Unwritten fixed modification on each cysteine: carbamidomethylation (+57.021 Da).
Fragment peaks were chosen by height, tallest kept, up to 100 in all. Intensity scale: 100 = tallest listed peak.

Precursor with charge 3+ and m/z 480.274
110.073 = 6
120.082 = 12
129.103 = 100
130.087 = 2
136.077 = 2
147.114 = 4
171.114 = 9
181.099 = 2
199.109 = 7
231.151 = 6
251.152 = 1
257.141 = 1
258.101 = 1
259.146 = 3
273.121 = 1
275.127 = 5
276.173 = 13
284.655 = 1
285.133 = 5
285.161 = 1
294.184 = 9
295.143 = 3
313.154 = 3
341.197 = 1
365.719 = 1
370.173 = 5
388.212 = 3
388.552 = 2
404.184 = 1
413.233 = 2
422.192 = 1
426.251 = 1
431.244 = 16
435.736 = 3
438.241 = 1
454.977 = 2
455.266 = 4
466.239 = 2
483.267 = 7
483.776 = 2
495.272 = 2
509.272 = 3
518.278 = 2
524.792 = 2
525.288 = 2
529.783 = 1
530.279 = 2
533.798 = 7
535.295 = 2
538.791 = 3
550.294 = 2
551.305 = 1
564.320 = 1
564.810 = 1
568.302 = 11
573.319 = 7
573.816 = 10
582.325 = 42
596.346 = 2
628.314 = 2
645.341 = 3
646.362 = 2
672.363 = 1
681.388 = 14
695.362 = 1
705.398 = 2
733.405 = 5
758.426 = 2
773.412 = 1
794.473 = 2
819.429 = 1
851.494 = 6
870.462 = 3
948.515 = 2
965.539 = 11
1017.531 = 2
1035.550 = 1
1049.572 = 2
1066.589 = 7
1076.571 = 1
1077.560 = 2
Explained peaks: y1-H2O (129.103), y10++ (582.325), y3 (431.244), y5 (681.388), b2 (276.173), immonium F (120.082), y8 (965.539), y4 (568.302), y10-NH3++ (573.816), y2 (294.184), int(GI) (171.114), y9 (1066.589), b10++ (573.319), y9++ (533.798), int(PT) (199.109), y7 (851.494), immonium H (110.073), int(HH) (275.127), int(PTNG) (370.173), y1 (147.114), int(IHH) (388.212), int(PTN-H2O) (295.143), b6 (645.341), b2-NH3 (259.146), int(PTN) (313.154), y9-NH3++ (525.288), y6 (794.473), y1-NH3 (130.087), y10+++ (388.552), y8-NH3 (948.515), int(PT-H2O) (181.099), int(PTNGII) (596.346), y4-H2O (550.294), b6-NH3 (628.314), y9-H2O++ (524.792), y3-H2O (413.233), b7 (758.426), y5++ (341.197), y4++ (284.655), y7++ (426.251), int(TNG) (273.121), b10-NH3++ (564.810), int(IH) (251.152)
Candidate: FKPTNGIIHHFK - confident
Modifications: none | Formula: C69H103N19O15 | Calculated monoisotopic mass: 1437.7881 Da | Cleavages seen: 10 of 11 | Protein match: Tumor necrosis factor alpha-induced protein 3 (TNFAIP3, P21580) | Residues the ladder does not order: F1-K2

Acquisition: The analysed material came from Homo sapiens. These are HCD spectra.